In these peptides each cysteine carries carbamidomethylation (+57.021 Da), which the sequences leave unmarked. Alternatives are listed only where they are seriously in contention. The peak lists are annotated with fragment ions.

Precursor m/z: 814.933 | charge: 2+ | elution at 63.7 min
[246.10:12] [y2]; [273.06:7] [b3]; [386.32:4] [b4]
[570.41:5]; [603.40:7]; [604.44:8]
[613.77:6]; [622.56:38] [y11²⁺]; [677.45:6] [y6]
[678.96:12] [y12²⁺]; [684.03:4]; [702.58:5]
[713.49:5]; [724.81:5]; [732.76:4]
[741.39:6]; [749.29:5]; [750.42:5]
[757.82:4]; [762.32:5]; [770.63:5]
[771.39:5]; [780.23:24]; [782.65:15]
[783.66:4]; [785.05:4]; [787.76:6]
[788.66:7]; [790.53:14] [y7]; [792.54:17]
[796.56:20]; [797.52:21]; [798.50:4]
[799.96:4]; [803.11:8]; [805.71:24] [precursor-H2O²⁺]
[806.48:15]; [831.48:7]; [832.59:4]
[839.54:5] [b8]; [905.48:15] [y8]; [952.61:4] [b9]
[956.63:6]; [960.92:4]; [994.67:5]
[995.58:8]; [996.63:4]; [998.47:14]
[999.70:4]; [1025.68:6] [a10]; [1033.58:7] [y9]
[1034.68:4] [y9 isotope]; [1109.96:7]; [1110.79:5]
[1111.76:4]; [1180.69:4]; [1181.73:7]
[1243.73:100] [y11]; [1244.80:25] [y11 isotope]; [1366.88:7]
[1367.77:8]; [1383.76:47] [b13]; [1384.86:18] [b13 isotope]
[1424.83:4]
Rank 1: NSAIPLKDLTNTN[Deamidated]AR
Assignment confidence: 98%
Modifications: deamidation on N13; Chemical formula: C68H117N21O25; Intensity explained: 51%; Protein: 2,3,4,5-tetrahydropyridine-2,6-dicarboxylate N-acetyltransferase (dapH, A6QGU8); Position in protein: 80-94; Order not fixed by the main ion series: N1-A3, P5-L6, T10-N13, A14-R15

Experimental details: The sample comes from Staphylococcus aureus subsp. aureus str. Newman. Recorded for this sample: strain: Newman; material: cells; medium: chemically defined medium without methionine; treatment: methionine addition after methionine deprivation; dose: 10 mM methionine; time: 60 min after methionine addition; method: Orbitrap Elite, label-free. Enzyme: trypsin. Ions fragmented via CID. Fragments were measured at unit resolution, so match them within 0.5 m/z.